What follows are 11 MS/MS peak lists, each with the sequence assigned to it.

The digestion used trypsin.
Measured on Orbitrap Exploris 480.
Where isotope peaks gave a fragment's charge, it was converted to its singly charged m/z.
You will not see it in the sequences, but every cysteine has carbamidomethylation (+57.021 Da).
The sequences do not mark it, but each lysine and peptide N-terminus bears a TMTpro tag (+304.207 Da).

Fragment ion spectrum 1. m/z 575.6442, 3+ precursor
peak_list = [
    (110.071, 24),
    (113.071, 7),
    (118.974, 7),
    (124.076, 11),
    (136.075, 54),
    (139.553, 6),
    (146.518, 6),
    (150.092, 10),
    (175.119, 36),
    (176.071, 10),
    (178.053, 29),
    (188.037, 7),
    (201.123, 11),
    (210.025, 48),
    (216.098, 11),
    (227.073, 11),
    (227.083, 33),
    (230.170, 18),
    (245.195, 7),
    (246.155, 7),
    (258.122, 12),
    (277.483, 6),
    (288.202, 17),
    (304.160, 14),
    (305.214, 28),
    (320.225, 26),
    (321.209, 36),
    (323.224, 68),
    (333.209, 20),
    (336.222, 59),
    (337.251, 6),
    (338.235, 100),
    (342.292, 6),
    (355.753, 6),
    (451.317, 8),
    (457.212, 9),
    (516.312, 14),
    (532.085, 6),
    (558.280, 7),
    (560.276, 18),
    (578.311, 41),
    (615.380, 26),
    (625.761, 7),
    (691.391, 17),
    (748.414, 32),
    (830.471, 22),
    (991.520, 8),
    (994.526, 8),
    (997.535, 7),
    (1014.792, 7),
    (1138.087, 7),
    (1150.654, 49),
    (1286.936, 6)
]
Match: SADLGM(ox)NTVLVER [99%]
What each peak is: {"y1": 175.119, "y2": 304.160, "cleaved tag": 305.214, "y4": 516.312, "b3": 578.311, "y5": 615.380, "b4": 691.391, "b5": 748.414, "y7": 830.471}

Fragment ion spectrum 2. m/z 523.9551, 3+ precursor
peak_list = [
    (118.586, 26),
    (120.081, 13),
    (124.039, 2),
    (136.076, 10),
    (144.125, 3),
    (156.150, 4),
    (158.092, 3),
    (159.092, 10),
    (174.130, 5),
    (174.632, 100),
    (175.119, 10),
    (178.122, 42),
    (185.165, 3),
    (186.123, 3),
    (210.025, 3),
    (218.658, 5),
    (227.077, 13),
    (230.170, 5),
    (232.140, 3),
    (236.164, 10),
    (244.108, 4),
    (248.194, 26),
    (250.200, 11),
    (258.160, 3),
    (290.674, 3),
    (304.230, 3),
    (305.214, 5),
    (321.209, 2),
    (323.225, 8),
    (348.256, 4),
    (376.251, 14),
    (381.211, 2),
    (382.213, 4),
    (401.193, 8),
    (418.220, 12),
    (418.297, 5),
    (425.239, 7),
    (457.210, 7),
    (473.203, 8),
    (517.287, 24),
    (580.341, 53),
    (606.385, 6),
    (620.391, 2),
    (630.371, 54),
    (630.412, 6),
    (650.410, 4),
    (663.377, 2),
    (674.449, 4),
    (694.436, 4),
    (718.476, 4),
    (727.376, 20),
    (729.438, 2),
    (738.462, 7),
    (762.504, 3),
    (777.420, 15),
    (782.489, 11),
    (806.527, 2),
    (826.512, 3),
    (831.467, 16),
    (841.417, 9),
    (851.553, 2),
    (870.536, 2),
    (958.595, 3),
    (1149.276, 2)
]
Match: AFGM(ox)NVLVWGR [99%]
What each peak is: {"imm. F": 120.081, "y1-17": 158.092, "imm. W": 159.092, "y1": 175.119, "y2": 232.140, "cleaved tag": 305.214, "a1": 348.256, "b1": 376.251, "y3-17": 401.193, "y3": 418.220, "y4": 517.287, "b3": 580.341, "y5": 630.371, "b4-64": 663.377, "b4": 727.376, "y6": 729.438, "b5-64": 777.420, "b5": 841.417}

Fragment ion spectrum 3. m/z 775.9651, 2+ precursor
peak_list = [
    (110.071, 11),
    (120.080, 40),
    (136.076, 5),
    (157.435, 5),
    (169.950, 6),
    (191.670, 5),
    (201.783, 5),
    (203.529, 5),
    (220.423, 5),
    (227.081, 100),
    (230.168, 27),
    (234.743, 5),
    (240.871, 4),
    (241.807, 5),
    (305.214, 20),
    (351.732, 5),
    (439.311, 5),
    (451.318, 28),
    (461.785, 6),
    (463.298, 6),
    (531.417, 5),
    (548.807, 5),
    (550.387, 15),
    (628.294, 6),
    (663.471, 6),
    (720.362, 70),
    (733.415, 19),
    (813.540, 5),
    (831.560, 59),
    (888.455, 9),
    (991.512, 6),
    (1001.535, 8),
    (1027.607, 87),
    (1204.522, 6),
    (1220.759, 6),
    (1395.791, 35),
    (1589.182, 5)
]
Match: WNDPAIVK [95%]
What each peak is: {"cleaved tag": 305.214, "y1": 451.318, "a1": 463.298, "y2": 550.387, "y3": 663.471, "b3": 720.362, "y5": 831.560, "b5": 888.455, "b6": 1001.535}

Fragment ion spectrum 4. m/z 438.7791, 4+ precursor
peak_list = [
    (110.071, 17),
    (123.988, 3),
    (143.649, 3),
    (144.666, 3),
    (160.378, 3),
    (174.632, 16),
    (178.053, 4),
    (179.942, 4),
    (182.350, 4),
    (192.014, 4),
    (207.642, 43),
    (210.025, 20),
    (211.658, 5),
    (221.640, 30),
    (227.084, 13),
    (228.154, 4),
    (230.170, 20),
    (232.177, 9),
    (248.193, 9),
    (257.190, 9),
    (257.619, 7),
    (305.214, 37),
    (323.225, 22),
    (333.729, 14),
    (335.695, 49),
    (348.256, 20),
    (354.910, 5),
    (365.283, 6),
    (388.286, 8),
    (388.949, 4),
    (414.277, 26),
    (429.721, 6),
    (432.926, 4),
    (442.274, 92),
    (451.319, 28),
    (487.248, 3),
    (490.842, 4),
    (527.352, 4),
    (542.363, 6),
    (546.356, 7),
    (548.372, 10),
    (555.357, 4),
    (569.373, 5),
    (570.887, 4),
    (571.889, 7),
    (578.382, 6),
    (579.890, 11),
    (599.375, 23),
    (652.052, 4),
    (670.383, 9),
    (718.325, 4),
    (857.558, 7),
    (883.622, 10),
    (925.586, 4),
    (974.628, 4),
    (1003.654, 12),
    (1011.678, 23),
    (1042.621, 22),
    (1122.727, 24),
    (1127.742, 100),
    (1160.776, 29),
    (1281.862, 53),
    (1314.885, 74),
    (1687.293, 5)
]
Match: HIDAGAKK [99%]
What each peak is: {"imm. H": 110.071, "b1^2+": 221.640, "cleaved tag": 305.214, "b3^2+": 335.695, "a1": 414.277, "b1": 442.274, "y1": 451.319, "b2": 555.357, "y6^2+": 599.375, "b3": 670.383, "y2": 883.622, "y4": 1011.678}

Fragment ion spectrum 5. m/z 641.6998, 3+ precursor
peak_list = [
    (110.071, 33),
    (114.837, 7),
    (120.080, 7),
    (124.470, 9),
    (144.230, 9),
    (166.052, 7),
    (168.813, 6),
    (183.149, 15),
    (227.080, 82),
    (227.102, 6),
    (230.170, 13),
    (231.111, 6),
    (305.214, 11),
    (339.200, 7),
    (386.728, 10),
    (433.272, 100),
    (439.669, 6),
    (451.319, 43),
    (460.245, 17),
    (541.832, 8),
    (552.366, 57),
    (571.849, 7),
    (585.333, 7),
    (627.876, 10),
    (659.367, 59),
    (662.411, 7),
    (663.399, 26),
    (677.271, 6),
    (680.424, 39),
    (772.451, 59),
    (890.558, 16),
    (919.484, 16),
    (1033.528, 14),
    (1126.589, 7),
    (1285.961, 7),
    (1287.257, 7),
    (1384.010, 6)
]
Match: QPELM(ox)NPLQTK [99%]
What each peak is: {"int PE": 227.102, "cleaved tag": 305.214, "int PLQ": 339.200, "b1": 433.272, "y1": 451.319, "y2": 552.366, "b3": 659.367, "y3-18": 662.411, "y3-17": 663.399, "y3": 680.424, "b4": 772.451, "y5": 890.558, "b5": 919.484, "b6": 1033.528}

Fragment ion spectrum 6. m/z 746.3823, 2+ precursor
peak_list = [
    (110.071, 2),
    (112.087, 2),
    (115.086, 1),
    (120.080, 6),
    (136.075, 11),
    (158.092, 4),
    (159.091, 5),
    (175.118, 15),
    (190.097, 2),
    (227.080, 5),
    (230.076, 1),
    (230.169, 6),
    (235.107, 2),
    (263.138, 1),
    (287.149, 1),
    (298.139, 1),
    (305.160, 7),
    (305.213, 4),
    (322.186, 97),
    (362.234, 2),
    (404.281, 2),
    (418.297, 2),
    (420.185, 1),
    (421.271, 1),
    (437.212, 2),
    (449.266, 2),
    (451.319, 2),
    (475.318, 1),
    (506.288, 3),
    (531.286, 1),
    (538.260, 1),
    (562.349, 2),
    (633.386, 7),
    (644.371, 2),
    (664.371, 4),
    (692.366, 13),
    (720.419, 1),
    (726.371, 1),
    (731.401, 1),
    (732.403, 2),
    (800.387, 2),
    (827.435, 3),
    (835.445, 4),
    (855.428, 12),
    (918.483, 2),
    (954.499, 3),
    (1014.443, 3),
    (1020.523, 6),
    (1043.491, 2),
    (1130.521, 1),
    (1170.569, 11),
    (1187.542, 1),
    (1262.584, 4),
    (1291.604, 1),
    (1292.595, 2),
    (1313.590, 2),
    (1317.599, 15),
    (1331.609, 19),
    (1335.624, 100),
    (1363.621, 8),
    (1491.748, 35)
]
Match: GSGWYVTDFR [99%]
What each peak is: {"imm. R-17": 112.087, "imm. F": 120.080, "imm. Y": 136.075, "y1-17": 158.092, "imm. W": 159.091, "y1": 175.118, "int YV": 263.138, "y2-17": 305.160, "cleaved tag": 305.213, "y2": 322.186, "b1": 362.234, "y3-17": 420.185, "a2": 421.271, "y3": 437.212, "b2": 449.266, "b3": 506.288, "y4": 538.260, "a4": 664.371, "b4": 692.366, "y6": 800.387, "a5": 827.435, "b5": 855.428, "b6": 954.499, "y8": 1043.491, "y9": 1130.521, "b8": 1170.569, "prec": 1491.748}

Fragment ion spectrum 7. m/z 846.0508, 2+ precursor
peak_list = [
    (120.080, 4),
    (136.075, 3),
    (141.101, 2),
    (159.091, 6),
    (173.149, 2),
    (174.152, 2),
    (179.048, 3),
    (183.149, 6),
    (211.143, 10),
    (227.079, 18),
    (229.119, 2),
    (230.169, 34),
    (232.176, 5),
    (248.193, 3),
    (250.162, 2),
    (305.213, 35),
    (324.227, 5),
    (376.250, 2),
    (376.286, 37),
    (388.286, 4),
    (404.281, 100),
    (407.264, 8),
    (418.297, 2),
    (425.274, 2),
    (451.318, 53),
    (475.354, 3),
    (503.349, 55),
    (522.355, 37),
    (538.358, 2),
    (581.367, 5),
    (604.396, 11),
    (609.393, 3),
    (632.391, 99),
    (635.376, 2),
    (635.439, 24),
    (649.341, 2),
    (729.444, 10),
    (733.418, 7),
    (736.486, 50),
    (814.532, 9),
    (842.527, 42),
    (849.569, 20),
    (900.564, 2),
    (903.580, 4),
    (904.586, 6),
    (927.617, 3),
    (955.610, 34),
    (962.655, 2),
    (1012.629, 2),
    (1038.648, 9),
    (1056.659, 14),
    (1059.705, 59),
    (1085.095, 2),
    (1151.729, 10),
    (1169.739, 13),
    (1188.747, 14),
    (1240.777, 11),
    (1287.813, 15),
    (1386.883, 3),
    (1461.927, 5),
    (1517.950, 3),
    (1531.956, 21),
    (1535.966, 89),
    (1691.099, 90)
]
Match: VVEPLITLAK [99%]
What each peak is: {"int PL-28": 183.149, "int PL": 211.143, "int VE": 229.119, "cleaved tag": 305.213, "int PLI": 324.227, "a1": 376.286, "b1": 404.281, "int PLIT": 425.274, "y1": 451.318, "a2": 475.354, "b2": 503.349, "y2": 522.355, "int PLITL": 538.358, "a3": 604.396, "int PLITLA": 609.393, "b3": 632.391, "y3": 635.439, "b4": 729.444, "y4": 736.486, "a5": 814.532, "b5": 842.527, "y5": 849.569, "a6": 927.617, "b6": 955.610, "y6": 962.655, "b7-18": 1038.648, "b7": 1056.659, "y7": 1059.705, "b8-18": 1151.729, "b8": 1169.739, "y8": 1188.747, "b9": 1240.777, "y9": 1287.813, "prec": 1691.099}

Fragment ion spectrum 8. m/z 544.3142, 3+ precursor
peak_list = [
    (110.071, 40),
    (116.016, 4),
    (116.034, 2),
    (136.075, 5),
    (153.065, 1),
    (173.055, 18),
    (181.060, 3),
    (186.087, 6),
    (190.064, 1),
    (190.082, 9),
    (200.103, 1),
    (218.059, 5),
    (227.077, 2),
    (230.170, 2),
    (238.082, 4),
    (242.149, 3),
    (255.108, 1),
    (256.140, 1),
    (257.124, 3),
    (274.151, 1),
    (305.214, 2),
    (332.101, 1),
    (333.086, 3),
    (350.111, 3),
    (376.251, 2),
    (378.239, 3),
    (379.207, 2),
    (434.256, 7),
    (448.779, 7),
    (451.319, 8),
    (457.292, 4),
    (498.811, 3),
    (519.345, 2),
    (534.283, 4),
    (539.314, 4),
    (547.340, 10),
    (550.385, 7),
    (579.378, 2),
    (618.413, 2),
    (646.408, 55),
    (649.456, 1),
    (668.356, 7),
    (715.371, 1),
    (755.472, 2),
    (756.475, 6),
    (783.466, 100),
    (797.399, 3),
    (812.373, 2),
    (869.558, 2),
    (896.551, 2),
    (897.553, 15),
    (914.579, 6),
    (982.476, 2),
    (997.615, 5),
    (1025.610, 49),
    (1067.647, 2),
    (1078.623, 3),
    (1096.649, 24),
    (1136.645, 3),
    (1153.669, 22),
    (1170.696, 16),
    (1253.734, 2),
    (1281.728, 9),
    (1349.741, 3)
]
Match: AYEEGQVVK [90%]
What each peak is: {"imm. Y": 136.075, "cleaved tag": 305.214, "b1": 376.251, "y1": 451.319, "b2": 539.314, "y2": 550.385, "y3": 649.456, "b3": 668.356, "b4": 797.399, "b6": 982.476}

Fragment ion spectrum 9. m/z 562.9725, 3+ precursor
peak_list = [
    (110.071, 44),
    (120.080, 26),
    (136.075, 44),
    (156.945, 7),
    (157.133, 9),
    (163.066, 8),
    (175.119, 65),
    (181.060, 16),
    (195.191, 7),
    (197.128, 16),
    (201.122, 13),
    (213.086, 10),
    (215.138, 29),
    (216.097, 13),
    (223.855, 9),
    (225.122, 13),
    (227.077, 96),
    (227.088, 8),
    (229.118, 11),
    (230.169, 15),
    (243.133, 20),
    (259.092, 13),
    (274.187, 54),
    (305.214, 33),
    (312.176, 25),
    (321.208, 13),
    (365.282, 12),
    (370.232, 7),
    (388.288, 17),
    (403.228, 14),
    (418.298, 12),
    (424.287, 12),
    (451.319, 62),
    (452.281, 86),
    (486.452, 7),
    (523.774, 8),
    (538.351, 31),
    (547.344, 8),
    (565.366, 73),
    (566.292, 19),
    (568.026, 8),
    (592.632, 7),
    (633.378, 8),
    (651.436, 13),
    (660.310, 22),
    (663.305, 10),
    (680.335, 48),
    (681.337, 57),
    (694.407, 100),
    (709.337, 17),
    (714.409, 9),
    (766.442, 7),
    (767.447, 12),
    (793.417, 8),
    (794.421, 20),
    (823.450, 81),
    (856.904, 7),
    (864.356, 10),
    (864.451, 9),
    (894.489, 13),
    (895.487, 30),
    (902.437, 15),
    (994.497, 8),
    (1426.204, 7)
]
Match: FLEEAINYEVR [99%]
What each peak is: {"imm. F": 120.080, "imm. Y": 136.075, "y1": 175.119, "int EV-28": 201.122, "int LE-28": 215.138, "int LE-18": 225.122, "int EV": 229.118, "int LE": 243.133, "int EE": 259.092, "y2": 274.187, "cleaved tag": 305.214, "y3": 403.228, "a1": 424.287, "b1": 452.281, "b2": 565.366, "y4": 566.292, "y5-17": 663.305, "y5": 680.335, "b3": 694.407, "y6": 793.417, "b4": 823.450, "y7": 864.451, "b5": 894.489}

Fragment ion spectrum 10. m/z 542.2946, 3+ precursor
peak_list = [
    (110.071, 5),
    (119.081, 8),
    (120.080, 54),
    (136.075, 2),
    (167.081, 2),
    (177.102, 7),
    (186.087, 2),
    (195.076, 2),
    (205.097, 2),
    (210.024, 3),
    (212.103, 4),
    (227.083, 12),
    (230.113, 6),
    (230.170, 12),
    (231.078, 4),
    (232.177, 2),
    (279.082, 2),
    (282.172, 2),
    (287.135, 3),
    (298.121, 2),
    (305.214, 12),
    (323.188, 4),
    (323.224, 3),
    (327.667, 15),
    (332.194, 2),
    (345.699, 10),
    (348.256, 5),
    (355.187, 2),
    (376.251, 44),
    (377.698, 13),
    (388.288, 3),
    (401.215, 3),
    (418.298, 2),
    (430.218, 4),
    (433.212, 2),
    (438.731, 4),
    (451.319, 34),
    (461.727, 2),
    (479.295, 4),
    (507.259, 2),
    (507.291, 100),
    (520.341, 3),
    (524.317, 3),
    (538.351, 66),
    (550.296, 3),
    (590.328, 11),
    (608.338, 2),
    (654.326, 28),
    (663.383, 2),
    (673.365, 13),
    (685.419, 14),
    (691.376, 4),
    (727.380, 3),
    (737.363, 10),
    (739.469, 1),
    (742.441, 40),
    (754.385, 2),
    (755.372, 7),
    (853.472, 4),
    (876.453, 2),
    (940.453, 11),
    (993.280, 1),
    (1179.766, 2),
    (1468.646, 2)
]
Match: AMM(ox)TQGFSK [99%]
What each peak is: {"imm. F": 120.080, "int GF-28": 177.102, "int QG": 186.087, "int GF": 205.097, "int TQ-18": 212.103, "int TQ": 230.113, "int MM(ox)": 279.082, "int TQG": 287.135, "cleaved tag": 305.214, "a1": 348.256, "b1": 376.251, "y1": 451.319, "a2": 479.295, "b2": 507.291, "y2-18": 520.341, "y2": 538.351, "b3-64": 590.328, "b3": 654.326, "y3": 685.419, "b4-64": 691.376, "a4": 727.380, "b4-18": 737.363, "y4": 742.441, "b4": 755.372, "y5-17": 853.472, "b6-64": 876.453, "b6": 940.453}

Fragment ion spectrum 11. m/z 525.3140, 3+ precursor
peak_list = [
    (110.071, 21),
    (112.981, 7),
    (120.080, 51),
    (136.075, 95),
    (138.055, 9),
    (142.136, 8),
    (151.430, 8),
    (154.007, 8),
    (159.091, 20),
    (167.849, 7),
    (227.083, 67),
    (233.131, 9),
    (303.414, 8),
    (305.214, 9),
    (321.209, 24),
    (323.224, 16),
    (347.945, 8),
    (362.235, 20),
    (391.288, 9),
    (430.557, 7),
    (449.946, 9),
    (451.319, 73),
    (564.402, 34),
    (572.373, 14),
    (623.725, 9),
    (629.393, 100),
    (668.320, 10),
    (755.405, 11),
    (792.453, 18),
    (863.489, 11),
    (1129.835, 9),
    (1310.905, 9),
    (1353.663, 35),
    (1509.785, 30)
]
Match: GPLGYAM(ox)IK [99%]
What each peak is: {"imm. Y": 136.075, "cleaved tag": 305.214, "b1": 362.235, "y1": 451.319, "y2": 564.402, "b3": 572.373, "b4": 629.393, "b5": 792.453, "b6": 863.489}